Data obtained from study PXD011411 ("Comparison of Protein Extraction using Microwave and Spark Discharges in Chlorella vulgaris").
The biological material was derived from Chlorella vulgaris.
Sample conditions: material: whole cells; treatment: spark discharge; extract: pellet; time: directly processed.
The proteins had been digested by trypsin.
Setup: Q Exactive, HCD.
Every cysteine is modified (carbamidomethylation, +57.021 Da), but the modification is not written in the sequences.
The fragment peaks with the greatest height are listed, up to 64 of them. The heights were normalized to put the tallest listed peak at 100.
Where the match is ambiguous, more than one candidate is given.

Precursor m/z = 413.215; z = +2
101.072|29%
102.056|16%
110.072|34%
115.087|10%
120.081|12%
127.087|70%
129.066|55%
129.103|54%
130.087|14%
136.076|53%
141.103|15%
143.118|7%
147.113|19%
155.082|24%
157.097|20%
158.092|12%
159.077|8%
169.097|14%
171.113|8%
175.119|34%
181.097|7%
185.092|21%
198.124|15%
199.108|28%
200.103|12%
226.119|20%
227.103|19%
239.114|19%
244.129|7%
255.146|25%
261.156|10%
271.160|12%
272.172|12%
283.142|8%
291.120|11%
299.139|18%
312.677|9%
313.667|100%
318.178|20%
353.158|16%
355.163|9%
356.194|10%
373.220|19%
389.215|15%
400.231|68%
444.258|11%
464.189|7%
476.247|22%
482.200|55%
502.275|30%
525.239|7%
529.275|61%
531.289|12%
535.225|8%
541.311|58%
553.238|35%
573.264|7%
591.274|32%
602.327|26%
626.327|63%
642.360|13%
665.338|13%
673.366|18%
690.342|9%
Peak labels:
175.119 y1
272.172 y2
400.231 y4
529.275 y5
626.327 y6
313.667 y6 2+
129.066 b2
200.103 b3
158.092 y1-NH3
255.146 y2-NH3
101.072 a2
226.119 int GAP
355.163 int APEG
102.056 Imm-E
Matches:
1) GAAPEGAPR, 0.99
Modified residues: none | Elemental formula: C34H56N12O12 | Intensity explained: 34% | Backbone bonds with an ion: 6 of 8 | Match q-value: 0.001 | Measured neutral mass: 824.415 Da | Peptide ends: one end was not made by the enzyme